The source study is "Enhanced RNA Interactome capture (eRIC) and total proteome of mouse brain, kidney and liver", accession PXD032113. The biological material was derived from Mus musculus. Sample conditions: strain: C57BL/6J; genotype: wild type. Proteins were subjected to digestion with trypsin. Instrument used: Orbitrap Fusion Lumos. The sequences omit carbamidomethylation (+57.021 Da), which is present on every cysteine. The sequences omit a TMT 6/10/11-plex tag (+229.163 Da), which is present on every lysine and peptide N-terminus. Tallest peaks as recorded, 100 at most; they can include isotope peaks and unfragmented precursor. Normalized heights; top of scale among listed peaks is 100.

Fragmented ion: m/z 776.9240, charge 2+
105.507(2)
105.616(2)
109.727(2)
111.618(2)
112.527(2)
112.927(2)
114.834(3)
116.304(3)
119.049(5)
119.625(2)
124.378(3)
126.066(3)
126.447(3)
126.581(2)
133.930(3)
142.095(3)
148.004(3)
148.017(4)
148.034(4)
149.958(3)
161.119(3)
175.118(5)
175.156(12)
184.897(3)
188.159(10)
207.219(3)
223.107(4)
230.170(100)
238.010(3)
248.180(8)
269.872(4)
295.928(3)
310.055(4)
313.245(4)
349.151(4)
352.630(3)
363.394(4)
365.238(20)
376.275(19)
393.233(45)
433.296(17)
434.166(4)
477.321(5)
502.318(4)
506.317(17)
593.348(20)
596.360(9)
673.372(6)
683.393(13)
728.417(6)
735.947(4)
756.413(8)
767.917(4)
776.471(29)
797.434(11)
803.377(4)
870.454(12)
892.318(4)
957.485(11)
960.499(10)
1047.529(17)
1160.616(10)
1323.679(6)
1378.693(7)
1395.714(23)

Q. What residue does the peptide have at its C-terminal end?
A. K (lysine).

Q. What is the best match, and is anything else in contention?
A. YISYNSYGK
Match confidence: 99%

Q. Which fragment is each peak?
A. [(230.170, "cleaved tag"), (365.238, "a_1"), (376.275, "y_1"), (393.233, "b_1"), (433.296, "y_2"), (506.317, "b_2"), (593.348, "b_3"), (596.360, "y_3"), (683.393, "y_4"), (728.417, "a_4"), (756.413, "b_4"), (767.917, "precursor-H2O(2+)"), (797.434, "y_5"), (870.454, "b_5"), (957.485, "b_6"), (960.499, "y_6"), (1047.529, "y_7"), (1160.616, "y_8")]

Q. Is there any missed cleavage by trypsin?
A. The peptide contains none.